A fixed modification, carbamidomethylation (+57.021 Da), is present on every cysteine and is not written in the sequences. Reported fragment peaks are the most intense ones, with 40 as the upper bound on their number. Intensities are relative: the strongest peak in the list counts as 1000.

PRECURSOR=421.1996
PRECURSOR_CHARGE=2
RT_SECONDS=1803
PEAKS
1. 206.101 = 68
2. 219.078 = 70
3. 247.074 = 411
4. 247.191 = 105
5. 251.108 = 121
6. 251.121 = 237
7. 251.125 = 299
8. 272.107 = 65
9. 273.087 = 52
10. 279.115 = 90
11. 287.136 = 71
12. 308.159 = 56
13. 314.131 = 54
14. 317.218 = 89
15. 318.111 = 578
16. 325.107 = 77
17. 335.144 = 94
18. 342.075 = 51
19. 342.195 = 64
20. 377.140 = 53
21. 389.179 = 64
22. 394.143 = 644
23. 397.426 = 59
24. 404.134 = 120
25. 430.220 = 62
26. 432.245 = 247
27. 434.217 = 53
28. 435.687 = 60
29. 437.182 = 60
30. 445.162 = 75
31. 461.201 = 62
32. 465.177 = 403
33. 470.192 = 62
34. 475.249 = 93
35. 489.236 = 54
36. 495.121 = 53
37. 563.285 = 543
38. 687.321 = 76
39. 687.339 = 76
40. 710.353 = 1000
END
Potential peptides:
- MFMDAVK (very strong)
Formula: C37H60N8O10S2; Share of listed intensity explained: 58%; Precursor neutral mass: 840.385 Da
Assignments: y3 = 317.22 | y4 = 432.25 | y5 = 563.29 | y6 = 710.35 | b2 = 279.12 | a2 = 251.12 | internal-MDA = 318.11 | internal-FMD = 394.14 | internal-FMDA = 465.18

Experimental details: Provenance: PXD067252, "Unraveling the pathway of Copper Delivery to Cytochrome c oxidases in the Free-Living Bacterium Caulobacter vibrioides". Origin (species): Caulobacter vibrioides NA1000. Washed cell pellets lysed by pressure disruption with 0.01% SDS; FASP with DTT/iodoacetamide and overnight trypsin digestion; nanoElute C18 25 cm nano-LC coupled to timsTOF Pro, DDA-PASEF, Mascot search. The proteins underwent trypsin digestion. The instrument was timsTOF Pro.